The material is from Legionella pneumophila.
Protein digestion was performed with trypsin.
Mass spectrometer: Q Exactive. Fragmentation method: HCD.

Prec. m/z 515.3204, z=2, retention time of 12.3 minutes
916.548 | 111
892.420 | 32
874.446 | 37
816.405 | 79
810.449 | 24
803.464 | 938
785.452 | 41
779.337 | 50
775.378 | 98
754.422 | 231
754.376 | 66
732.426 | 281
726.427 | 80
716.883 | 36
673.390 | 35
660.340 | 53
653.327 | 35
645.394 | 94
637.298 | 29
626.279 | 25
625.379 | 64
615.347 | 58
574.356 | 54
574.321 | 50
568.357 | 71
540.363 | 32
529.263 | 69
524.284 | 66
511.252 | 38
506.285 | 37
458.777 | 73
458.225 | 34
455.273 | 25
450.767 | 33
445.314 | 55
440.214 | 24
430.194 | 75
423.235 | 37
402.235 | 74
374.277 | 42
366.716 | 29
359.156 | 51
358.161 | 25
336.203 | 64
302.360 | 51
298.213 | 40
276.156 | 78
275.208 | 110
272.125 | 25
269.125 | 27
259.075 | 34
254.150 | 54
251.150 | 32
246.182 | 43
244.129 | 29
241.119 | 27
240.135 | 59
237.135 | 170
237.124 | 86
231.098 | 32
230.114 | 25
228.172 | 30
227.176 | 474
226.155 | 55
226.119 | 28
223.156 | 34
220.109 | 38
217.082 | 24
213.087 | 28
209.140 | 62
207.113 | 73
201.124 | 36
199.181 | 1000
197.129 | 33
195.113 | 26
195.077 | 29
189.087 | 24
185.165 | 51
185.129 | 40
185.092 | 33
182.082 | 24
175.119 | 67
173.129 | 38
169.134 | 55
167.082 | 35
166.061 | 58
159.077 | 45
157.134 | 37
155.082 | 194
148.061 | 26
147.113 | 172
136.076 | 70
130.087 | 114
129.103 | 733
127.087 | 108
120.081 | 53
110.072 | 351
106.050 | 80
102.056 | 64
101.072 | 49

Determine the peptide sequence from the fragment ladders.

The precursor m/z of 515.3204 at charge 2+ translates to a neutral mass of 1028.626 Da.

The y series goes from the C-terminus, and its starting value is water plus a proton (19.018):
y1 147.113: +128.095 = K
y2 275.208: +128.095 = K
y3 374.277: +99.069 = V
y4 445.314: +71.037 = A
y5 574.356: +129.042 = E
y6 645.394: +71.038 = A
y7 732.426: +87.032 = S
y8 803.464: +71.038 = A
y9 916.548: +113.084 = L/I
Whole peptide (MH+) minus the last y ion: 113.09 = L/I

b series read N-terminus first; origin at a proton (1.007):
b2 227.176: +226.169 = perhaps L/I + L/I
b3 298.213: +71.037 = A

The spectrum is assigned to LLASAEAVKK, calculated mass 1028.623 Da. Note that the steps do not separate L from I.

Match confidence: secure, 99%
Peak annotations: a(2) = 199.181, y(8) = 803.464, y(1)-H2O = 129.103, b(2) = 227.176, y(7) = 732.426, y(1) = 147.113, y(1)-NH3 = 130.087, y(9) = 916.548, y(2) = 275.208, y(6) = 645.394, y(8)^2 = 402.235, y(9)^2 = 458.777, immonium E = 102.056, y(4) = 445.314, y(5) = 574.356, internal ASAE = 359.156, internal AS = 159.077, y(3) = 374.277, y(8)-H2O = 785.452, b(3) = 298.213, internal LA = 185.129, internal LA-CO = 157.134, internal VK = 228.172, y(7)^2 = 366.716, internal ASA = 230.114, internal AEA = 272.125